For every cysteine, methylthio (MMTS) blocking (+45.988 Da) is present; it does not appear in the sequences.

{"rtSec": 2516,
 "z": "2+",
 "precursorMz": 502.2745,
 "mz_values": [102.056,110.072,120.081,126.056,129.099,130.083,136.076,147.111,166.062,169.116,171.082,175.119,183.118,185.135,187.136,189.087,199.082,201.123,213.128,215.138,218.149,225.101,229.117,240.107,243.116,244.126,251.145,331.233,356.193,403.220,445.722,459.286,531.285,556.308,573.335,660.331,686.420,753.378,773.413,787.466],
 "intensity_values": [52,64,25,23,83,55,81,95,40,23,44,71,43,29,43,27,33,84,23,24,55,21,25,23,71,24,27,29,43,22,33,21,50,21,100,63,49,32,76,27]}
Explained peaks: 573.335: y5; 147.111: y1; 201.123: y2-NH3; 218.149: y2; 102.056: a1; 686.420: y6; 356.193: int. LNQ; 331.233: y3; 787.466: y7; 189.087: a2; 459.286: y4; 556.308: y5-NH3
Possible peptides:
1. ESTLNQLAK	0.99
Molecular formula: C42H74N12O16; Error: -0.1 ppm; Backbone bonds with an ion: 7 of 8; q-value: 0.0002; From protein: IQ motif containing GTPase activating protein 2 (IQGAP2, A0A8V0Y7K9); Residues: 1350-1358; Taxon: Gallus gallus

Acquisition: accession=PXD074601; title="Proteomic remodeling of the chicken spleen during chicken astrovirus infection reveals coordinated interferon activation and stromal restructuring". The analysed material came from Gallus gallus. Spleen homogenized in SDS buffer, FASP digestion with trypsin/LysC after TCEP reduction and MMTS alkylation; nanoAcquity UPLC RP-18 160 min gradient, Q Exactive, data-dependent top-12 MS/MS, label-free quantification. The sample: strain: specific-pathogen-free White Leghorn; material: spleen; time: 4 days post-infection. Enzyme used for proteolysis: trypsin. Instrument = Q Exactive.